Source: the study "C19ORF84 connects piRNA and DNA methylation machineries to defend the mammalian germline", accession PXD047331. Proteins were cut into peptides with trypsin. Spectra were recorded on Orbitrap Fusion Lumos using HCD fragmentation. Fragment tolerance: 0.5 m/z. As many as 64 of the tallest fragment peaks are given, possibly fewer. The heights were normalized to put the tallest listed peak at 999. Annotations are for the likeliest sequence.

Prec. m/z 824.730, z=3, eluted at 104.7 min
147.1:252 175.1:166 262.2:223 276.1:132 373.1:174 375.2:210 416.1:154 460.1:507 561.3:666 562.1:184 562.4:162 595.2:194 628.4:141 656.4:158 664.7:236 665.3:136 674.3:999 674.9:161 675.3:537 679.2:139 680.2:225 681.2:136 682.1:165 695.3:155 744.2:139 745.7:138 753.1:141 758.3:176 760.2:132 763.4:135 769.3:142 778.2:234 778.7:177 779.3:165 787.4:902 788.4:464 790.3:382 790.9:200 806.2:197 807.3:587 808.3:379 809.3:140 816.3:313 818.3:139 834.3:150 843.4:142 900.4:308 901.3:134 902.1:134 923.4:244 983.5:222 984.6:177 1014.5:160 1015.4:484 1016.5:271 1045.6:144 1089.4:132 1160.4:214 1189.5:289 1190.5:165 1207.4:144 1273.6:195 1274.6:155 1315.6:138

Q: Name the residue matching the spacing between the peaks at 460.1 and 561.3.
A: Gap 101.2: threonine (T), residue mass 101.0.

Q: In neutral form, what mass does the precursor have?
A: Neutral mass = 3 × (m/z − 1.00728) = 2471.168 Da.

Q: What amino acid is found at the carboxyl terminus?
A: R (arginine).

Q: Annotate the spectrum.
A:
y1	175.1
y4	460.1
y5	561.3
y6	674.3
y7	787.4
y8	900.4
y9	1015.4
y12	1315.6
b5	695.3
b7	923.4
b11^2	664.7
b14^2	843.4
b6-H2O	790.3
b14-H2O^2	834.3
y5 M+1	562.1
y7 M+1	788.4
y8 M+1	901.3
y9 M+1	1016.5

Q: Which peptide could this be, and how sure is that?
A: KQM(+15.99)QYLDSM(+15.99)NGEDLLLTGEVR
Estimated confidence: very high, 99%
Competing matches: n/a